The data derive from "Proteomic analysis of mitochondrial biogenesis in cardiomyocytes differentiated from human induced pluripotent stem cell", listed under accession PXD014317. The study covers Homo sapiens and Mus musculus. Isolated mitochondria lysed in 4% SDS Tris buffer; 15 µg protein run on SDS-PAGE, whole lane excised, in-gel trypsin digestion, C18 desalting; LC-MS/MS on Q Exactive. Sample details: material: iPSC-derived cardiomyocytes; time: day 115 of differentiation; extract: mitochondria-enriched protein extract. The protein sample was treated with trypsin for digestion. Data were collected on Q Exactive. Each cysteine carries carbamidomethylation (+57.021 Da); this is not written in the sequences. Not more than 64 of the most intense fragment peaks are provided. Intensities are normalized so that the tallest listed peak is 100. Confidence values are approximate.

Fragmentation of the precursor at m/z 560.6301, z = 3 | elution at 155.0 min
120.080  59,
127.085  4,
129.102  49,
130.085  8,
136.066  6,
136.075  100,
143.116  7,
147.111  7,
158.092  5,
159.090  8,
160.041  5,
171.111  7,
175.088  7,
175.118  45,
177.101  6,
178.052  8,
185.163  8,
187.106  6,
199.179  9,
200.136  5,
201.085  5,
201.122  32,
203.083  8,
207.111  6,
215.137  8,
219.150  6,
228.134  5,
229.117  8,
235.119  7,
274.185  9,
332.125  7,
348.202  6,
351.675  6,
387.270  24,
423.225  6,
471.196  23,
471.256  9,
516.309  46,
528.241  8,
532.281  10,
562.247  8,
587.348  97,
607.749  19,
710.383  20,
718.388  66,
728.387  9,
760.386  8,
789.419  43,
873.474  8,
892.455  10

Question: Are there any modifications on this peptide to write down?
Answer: No, none to report.

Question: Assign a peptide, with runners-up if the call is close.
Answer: {"NKDLIGSYAMAELVR": "98%"}

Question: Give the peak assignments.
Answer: 175.118 y1; 274.185 y2; 387.270 y3; 516.309 y4; 587.348 y5; 718.388 y6; 789.419 y7; 471.256 b4; 728.387 b7; 158.092 y1-17; 710.383 b7-18; 143.116 int IG-28; 171.111 int IG; 175.088 int AM-28; 201.085 int AE; 201.122 int DL-28; 203.083 int AM; 229.117 int DL; 332.125 int MAE; 136.075 imm Y

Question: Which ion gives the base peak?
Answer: mz=136.075; ion=imm Y; description=the immonium ion of tyrosine

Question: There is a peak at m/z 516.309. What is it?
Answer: That's y4 at m/z 516.309, in other words the last 4 residues (ELVR), charge 1+.